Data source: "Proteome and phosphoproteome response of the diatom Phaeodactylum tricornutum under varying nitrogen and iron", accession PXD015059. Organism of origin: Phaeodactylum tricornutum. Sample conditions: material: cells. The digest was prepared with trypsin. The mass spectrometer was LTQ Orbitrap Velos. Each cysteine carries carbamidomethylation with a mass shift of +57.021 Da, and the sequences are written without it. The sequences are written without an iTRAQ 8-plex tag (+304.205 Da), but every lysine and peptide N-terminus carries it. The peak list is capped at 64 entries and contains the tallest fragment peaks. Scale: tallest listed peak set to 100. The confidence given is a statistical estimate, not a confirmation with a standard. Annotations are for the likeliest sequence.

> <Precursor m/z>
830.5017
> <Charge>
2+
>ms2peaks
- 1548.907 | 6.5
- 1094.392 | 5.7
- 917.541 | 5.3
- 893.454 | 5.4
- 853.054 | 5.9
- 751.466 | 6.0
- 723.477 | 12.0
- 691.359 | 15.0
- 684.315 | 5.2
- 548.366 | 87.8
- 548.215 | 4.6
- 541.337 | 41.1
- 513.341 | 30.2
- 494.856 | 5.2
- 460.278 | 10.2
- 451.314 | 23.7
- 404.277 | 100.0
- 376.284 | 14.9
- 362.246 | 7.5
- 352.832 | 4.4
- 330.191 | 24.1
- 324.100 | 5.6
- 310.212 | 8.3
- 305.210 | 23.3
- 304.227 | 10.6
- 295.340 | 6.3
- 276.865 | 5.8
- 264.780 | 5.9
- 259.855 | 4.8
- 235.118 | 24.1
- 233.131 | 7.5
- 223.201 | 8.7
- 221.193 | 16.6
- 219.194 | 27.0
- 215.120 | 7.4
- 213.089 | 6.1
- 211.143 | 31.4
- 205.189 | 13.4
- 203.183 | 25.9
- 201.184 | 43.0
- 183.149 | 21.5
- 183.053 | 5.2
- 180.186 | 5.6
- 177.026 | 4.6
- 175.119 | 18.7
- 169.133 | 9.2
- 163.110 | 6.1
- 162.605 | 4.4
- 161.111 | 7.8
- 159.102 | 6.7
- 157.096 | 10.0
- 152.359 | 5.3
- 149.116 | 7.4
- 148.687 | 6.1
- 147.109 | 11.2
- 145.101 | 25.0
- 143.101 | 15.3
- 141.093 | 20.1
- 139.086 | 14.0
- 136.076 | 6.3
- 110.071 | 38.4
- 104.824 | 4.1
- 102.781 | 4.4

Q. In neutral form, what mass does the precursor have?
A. Neutral mass: 1658.989 Da; formula: (m/z − 1.00728) × 2.

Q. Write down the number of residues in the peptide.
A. 9 amino acid residues.

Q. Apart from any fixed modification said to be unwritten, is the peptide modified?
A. No modifications to list.

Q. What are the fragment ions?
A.
- y1 +K, 451.314
- y2 +P, 548.366
- b1 +V, 404.277
- b2 +H, 541.337
- b4 +PI, 751.466
- a1, 376.284
- a2, 513.341
- a4, 723.477
- PIV internal, 310.212
- imm H, 110.071
- cleaved tag, 305.210

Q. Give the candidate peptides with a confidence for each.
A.
#1 VHPIVFDPK - 0.95

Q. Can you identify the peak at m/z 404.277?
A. Peak at m/z 404.277, assigned b1: the first residue (V), charge 1+.

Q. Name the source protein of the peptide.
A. Carbonic anhydrase (CA, Q945G8), residues 240 to 248.

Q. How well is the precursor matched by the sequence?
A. Calculated m/z: 830.5057; error: -4.9 ppm.

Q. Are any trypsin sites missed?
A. The peptide contains none.